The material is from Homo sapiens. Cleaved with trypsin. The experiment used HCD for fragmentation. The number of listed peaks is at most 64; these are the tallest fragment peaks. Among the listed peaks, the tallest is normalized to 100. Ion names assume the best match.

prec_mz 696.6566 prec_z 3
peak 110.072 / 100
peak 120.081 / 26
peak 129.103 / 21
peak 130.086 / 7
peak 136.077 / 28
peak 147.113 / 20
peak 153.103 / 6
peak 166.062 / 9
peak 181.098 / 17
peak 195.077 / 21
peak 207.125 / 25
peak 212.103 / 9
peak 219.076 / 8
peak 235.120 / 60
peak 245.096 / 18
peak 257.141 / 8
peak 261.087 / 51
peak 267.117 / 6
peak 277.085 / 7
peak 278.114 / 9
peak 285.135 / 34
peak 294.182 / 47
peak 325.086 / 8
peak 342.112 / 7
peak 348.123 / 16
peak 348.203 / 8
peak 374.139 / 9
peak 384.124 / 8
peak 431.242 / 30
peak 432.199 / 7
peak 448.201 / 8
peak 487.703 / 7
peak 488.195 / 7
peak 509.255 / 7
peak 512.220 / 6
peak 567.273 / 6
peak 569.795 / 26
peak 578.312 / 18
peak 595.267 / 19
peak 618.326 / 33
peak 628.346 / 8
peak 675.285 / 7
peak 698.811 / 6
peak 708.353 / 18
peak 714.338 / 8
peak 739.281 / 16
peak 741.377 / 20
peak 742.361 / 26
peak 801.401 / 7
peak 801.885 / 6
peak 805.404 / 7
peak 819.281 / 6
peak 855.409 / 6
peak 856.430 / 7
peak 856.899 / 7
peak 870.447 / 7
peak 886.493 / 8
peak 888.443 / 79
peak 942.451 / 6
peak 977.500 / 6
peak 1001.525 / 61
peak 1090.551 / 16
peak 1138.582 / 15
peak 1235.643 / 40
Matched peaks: 147.113 = y1 +K; 294.182 = y2 +F; 431.242 = y3 +H; 578.312 = y4 +F; 741.377 = y5 +Y; 888.443 = y6 +F; 1001.525 = y7 +I; 1138.582 = y8 +H; 569.795 = y8^2+; 1235.643 = y9 +P; 618.326 = y9^2+; 212.103 = b2 +NP; 129.103 = y1-18; 130.086 = y1-17; 856.899 = y13-17^2+; 195.077 = b2-17; 342.112 = b3-17; 207.125 = internal-PH-28; 235.120 = internal-PH; 245.096 = internal-PM[Oxidation]; 257.141 = internal-FH-28; 277.085 = internal-M[Oxidation]E; 285.135 = internal-FH; 348.123 = internal-M[Oxidation]EA; 348.203 = internal-PHI; 374.139 = internal-PM[Oxidation]E; 448.201 = internal-YFH; 595.267 = internal-FYFH; 739.281 = internal-PM[Oxidation]EAMY; 805.404 = internal-PHIFYF; 110.072 = imm H; 120.081 = imm F; 136.077 = imm Y
Hits:
1) NPM[Oxidation]EAMYPHIFYFHFK | 70%
2) NPMEAM[Oxidation]YPHIFYFHFK | 25%
Too few site-determining ions to place the modification firmly.
Measured neutral mass: 2086.948 Da